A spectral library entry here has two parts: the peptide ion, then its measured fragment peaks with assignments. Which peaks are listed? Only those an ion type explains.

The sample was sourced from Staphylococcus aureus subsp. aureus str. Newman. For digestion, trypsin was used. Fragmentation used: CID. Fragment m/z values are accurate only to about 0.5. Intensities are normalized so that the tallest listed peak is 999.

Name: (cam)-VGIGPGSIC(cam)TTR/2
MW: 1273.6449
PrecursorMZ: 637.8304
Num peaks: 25
214.12 217 b2
299.18 45 a3
327.13 147 b3
377.18 24 y3
384.20 170 b4
446.37 109 y8^2
474.76 171 y9^2
531.34 309 y10^2
537.28 161 y4
559.67 126 y11^2
628.70 464 precursor-H2O^2
650.42 76 y5
720.47 63 b8-H2O
721.42 25 b8-H2O isotope
737.47 66 y6
794.35 29 y7
891.45 627 y8
892.57 53 y8 isotope
898.52 24 b9
930.51 37 y9-H2O
948.49 999 y9
949.50 92 y9 isotope
999.50 30 b10
1061.55 167 y10
1118.64 83 y11
Estimated probability: 0.85

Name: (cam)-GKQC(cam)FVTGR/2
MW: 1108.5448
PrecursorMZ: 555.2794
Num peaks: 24
232.16 38 y2
243.17 173 b2
333.17 150 y3
353.21 36 b3-H2O
371.32 92 b3
432.33 125 y4
433.25 16 y4 isotope
434.45 21 y7^2
498.22 134 y8^2
531.13 37 b4
546.11 126 precursor-H2O^2
579.32 111 y5
580.40 28 y5 isotope
678.39 29 b5
722.32 23 y6-NH3
739.49 481 y6
740.52 136 y6 isotope
777.42 69 b6
778.42 19 b6 isotope
849.49 57 y7-H2O
850.42 120 y7-NH3 or a7
867.44 999 y7
868.43 297 y7 isotope
878.44 35 b7
Estimated probability: 0.85

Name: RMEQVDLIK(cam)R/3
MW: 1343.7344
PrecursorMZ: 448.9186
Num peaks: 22
175.18 78 y1
288.20 73 b2
293.82 424 y4^2
351.31 270 y5^2
360.22 439 y2
380.26 120 b6^2
400.85 113 y6^2
417.27 234 b3
427.75 268 b7-H2O^2
437.04 237 b7^2
443.13 146 precursor-H2O^3
473.34 710 y3
474.40 111 y3 isotope
545.33 999 b4
586.42 432 y4
587.45 115 y4 isotope
644.39 190 b5
701.49 678 y5
702.51 138 y5 isotope
759.36 499 b6
760.42 110 b6 isotope
872.56 127 b7
Estimated probability: 0.90